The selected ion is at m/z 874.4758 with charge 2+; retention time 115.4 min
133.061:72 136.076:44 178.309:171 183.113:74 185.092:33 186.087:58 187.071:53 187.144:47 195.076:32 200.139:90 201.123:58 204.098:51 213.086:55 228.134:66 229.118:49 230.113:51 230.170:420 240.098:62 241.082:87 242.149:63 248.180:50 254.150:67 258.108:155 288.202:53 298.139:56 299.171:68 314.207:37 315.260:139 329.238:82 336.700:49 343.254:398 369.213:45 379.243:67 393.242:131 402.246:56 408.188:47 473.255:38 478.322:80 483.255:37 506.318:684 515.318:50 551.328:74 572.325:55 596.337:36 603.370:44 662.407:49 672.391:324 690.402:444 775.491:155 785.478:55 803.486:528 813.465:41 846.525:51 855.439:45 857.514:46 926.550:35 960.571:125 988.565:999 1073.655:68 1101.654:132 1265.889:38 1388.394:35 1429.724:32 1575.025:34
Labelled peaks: y1 (133.061), immonium Y (136.076), int SL-H2O (183.113), int PS (185.092), y2-H2O (186.087), y2-NH3 (187.071), int NI-CO (200.139), int SL (201.123), y2 (204.098), int NI (228.134), int EV (229.118), int QE-CO (230.113), tag ion (230.170), int QE-H2O (240.098), int IQ (242.149), int QE (258.108), int LAN (299.171), a1 (315.260), b1 (343.254), int PSLA (369.213), a2 (478.322), int PSLAN (483.255), b2 (506.318), int PSLANI (596.337), b3 (603.370), a4 (662.407), b4-H2O (672.391), b4 (690.402), a5 (775.491), b5-H2O (785.478), b5 (803.486), a7 (960.571), b7 (988.565), a8 (1073.655), b8 (1101.654)
Best candidate: (+229.16)-LYPSLANIQEVSAN - 0.99
Mods: a TMT 6/10/11-plex tag on the N-terminus | Molecular formula: C75[13C]4H127N18[15N]O25 | Explained intensity: 78% | Protein match: NAD-dependent malic enzyme, mitochondrial (Me2, Q99KE1) | Residues: 512-525 | Taxon: Mus musculus | Observed mass: 1746.937 Da | Residues the ladder does not order: A6-N7, Q9-S12

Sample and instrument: The specimen is from Mus musculus. Sample details: material: jejunal tissue. Protein cleavage by trypsin. Mass spectrometer Orbitrap Fusion Lumos, fragmentation HCD.